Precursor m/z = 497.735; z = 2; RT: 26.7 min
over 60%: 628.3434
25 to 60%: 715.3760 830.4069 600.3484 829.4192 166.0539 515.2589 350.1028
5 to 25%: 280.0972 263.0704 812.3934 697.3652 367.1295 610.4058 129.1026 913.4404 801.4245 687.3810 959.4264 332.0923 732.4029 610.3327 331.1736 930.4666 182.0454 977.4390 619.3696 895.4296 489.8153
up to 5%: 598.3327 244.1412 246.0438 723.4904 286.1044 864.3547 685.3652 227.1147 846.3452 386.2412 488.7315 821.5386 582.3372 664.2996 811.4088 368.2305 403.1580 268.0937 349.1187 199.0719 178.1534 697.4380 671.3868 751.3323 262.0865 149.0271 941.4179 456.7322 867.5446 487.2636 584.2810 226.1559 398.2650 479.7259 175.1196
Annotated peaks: 166.0539 y1, 227.1147 b2-17, 244.1412 b2, 262.0865 y2-18, 263.0704 y2-17, 280.0972 y2, 331.1736 b3, 349.1187 y3-18, 350.1028 y3-17, 367.1295 y3, 487.2636 a5, 488.7315 prec-18(2+), 515.2589 b5, 600.3484 a6, 610.3327 b6-18, 628.3434 b6, 664.2996 y6, 687.3810 a7, 697.3652 b7-18, 715.3760 b7, 751.3323 y7, 801.4245 a8, 811.4088 b8-18, 812.3934 b8-17, 829.4192 b8
Candidate: SRSPSISNM[+15.9949]
Est. probability: 99%
Share of listed intensity explained: 69%
From protein: Anaphase-promoting complex subunit 1 (ANAPC1, Q9H1A4)

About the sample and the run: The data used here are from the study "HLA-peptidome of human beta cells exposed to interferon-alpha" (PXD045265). Organism: Homo sapiens. Recorded for this sample: strain: ECN90 beta-cell line; material: pancreatic beta cells; treatment: interferon-alpha; fraction: even HPLC fractions pool. Peptides analyzed as is, no protease digest. Source instrument: Q Exactive HF.